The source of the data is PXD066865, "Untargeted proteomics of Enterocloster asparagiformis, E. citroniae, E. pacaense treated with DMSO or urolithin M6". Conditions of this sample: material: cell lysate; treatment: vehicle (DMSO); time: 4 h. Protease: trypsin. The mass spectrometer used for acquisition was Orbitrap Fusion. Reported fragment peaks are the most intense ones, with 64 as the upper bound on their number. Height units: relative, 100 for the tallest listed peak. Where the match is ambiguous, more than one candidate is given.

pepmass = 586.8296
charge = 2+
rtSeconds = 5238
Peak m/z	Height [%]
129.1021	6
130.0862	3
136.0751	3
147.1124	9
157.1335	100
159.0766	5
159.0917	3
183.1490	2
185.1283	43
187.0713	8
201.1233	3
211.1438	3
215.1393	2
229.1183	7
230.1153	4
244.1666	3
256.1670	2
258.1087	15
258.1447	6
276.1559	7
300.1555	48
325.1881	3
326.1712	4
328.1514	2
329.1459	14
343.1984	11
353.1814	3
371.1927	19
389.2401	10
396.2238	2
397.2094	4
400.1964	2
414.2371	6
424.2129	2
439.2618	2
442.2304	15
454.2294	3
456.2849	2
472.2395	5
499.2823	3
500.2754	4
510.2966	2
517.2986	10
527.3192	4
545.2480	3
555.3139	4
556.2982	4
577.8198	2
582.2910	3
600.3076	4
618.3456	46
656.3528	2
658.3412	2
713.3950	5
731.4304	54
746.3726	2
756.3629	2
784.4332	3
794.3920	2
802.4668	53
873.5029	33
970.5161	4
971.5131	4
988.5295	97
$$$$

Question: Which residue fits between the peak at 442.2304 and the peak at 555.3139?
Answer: The spacing of 113.0835 matches leucine or isoleucine (L/I), whose residue mass is 113.0841.

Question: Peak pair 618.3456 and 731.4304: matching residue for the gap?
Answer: Gap: 113.0848 | Match: leucine or isoleucine (L/I) | Residue mass: 113.0841

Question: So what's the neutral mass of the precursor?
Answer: Multiplying (m/z − 1.00728) by 2 gives a neutral mass of 1171.645 Da.

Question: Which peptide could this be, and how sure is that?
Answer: ALDAALTQIEK 99%

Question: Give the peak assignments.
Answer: 157.1335 a2, 988.5295 y9, 731.4304 y6, 802.4668 y7, 300.1555 b3, 618.3456 y5, 185.1283 b2, 873.5029 y8, 371.1927 b4, 258.1087 int(DAA), 442.2304 b5, 343.1984 a4, 517.2986 y4, 389.2401 y3, 147.1124 y1, 187.0713 int(DA), 229.1183 int(LD), 276.1559 y2, 414.2371 a5, 129.1021 y1-H2O, 258.1447 y2-H2O, 472.2395 int(TQIE), 159.0766 int(DA-CO), 527.3192 a6, 971.5131 y9-NH3, 230.1153 int(TQ), 555.3139 b6, 500.2754 y4-NH3, 970.5161 y9-H2O, 353.1814 b4-H2O, 130.0862 y1-NH3, 201.1233 int(LD-CO), 499.2823 y4-H2O, 577.8198 precursor-H2O^2, 215.1393 int(LT), 456.2849 int(LTQI), 256.1670 int(AAL)

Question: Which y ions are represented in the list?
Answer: y1, y2, y3, y4, y5, y6, y7, y8 and y9.

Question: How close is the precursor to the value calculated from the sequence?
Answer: Compared with the calculated m/z (586.8297), the error amounts to -0.2 ppm.